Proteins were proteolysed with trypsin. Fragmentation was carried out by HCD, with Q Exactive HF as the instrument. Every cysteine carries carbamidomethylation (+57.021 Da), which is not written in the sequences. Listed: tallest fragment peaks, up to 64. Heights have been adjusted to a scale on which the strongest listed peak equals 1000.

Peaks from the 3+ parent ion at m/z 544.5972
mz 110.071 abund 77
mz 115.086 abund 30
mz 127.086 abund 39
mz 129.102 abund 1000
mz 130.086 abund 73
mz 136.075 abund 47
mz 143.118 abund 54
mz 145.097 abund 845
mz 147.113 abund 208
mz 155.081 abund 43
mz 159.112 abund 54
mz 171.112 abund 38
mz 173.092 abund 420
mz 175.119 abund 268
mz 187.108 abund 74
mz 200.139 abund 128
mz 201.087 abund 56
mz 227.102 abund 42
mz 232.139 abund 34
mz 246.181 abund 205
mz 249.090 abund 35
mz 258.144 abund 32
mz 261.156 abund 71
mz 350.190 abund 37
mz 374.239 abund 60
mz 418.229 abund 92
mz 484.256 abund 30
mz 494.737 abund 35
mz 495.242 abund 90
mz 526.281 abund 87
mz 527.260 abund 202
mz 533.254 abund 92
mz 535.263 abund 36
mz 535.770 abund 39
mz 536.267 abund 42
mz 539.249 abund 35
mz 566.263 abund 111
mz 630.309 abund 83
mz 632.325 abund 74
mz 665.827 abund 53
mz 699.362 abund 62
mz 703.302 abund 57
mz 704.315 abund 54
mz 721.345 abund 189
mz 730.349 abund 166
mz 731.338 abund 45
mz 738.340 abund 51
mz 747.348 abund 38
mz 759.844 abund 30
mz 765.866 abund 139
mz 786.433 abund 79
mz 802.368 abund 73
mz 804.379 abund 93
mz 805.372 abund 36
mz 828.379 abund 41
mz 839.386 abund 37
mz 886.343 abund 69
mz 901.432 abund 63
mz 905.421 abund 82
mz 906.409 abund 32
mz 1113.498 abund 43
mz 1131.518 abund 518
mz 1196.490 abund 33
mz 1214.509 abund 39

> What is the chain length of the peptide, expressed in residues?
16 amino acid residues.

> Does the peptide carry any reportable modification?
No, none to report.

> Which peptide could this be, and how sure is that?
1. TAEAKPETGDVDGDVK, 99%

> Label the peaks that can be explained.
129.102 y1-H2O; 130.086 y1-NH3; 145.097 a2; 147.113 y1; 155.081 b2-H2O; 173.092 b2; 200.139 AK internal; 201.087 AE internal; 227.102 PE internal; 246.181 y2; 418.229 y4; 533.254 y5; 566.263 y11^2; 630.309 y12^2; 632.325 y6; 665.827 y13^2; 721.345 y14-H2O^2; 730.349 y14^2; 747.348 y7; 765.866 y15^2; 804.379 y8; 905.421 y9; 1113.498 y11-H2O; 1131.518 y11

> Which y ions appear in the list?
y1, y2, y4, y5, y6, y7, y8, y9, y11, y12, y13, y14 and y15.

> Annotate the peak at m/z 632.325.
For m/z 632.325, the assignment is y6: the last 6 residues (VDGDVK), charge 1+.

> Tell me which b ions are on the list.
b2.

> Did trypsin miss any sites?
No, none.